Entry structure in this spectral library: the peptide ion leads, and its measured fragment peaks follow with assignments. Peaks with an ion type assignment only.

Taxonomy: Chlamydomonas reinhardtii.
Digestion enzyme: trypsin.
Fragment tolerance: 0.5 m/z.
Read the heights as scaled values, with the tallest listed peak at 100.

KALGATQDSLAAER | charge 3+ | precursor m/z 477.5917
375.2	30	y3
393.3	9	b8++
441.3	100	b5
442.4	7	b5 iso1
445.2	13	y8++
446.2	65	y4
447.1	19	y4 iso1
493.2	22	b10++
559.3	16	y5
560.2	7	y5 iso1
Chance of being right: 99%

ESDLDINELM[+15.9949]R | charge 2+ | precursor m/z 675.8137
322.1	7	y2
427.1	6	b4-H2O
435.2	8	y3
542.1	22	b5-H2O
543.3	6	b5-H2O iso1
560.2	7	b5
564.3	9	y4
565.5	4	y4 iso1
655.3	13	b6-H2O
666.5	100	prec-H2O++
791.3	14	y6
792.4	8	y6 iso1
898.3	6	b8-H2O
906.4	26	y7
916.4	4	b8
Chance of being right: 99%